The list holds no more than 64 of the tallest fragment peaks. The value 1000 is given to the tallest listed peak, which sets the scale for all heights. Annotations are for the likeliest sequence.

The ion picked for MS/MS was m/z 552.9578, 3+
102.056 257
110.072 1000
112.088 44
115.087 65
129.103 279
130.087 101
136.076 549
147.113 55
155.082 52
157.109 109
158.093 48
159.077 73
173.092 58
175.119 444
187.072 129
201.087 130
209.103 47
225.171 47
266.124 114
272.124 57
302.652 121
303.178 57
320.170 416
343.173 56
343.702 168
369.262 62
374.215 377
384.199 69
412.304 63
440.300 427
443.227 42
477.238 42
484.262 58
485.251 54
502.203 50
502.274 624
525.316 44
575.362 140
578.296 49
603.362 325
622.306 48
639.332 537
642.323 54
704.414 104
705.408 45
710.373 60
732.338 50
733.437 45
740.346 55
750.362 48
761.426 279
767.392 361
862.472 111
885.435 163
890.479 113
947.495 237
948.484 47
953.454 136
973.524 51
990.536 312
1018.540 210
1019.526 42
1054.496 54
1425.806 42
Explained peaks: 102.056 -> immonium E; 110.072 -> immonium H; 112.088 -> immonium R-NH3; 136.076 -> immonium Y; 157.109 -> y(1)-H2O; 158.093 -> y(1)-NH3; 159.077 -> int(TG); 175.119 -> y(1); 187.072 -> int(GE); 209.103 -> int(AH); 266.124 -> int(HQ); 303.178 -> y(2); 320.170 -> y(5)(2+); 343.702 -> b(6)-H2O(2+); 369.262 -> b(3); 374.215 -> y(3); 384.199 -> y(7)(2+); 412.304 -> a(4); 440.300 -> b(4); 477.238 -> y(9)(2+); 484.262 -> y(4)-H2O; 485.251 -> y(4)-NH3; 502.274 -> y(4); 578.296 -> b(11)(2+); 603.362 -> b(5); 622.306 -> y(5)-NH3; 639.332 -> y(5); 642.323 -> b(12)(2+); 704.414 -> b(6); 710.373 -> y(6); 733.437 -> a(7); 750.362 -> y(7)-NH3; 761.426 -> b(7); 767.392 -> y(7); 890.479 -> b(8); 947.495 -> b(9); 953.454 -> y(9); 990.536 -> a(10); 1018.540 -> b(10); 1054.496 -> y(10)
Possible sequences: {"RIVAYTGEGAHQAQR": 0.99}
Chemical formula: C70H113N25O22
Theoretical neutral mass: 1655.8492 Da
Bonds covered: 12 of 14
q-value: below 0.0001
Protein match: Alanine--tRNA ligase (ALA1, Q7SHP9)
Taxon: Neurospora crassa
Residues whose order the peaks leave open: R1-V3

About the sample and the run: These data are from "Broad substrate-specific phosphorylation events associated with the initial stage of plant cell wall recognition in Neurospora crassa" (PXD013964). The material is from Neurospora crassa. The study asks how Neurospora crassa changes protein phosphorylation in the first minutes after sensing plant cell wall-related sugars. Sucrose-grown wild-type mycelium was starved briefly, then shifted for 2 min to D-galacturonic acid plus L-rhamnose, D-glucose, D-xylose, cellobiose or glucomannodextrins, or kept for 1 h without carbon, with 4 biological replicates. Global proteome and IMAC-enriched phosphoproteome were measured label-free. Conditions of this sample: strain: FGSC 2489; genotype: wild type; medium: Vogel's salts, pre-grown on 2% sucrose; treatment: cellobiose; dose: 0.5%; time: 2 minute. enzyme=trypsin. Tandem mass spectra were obtained on Q Exactive.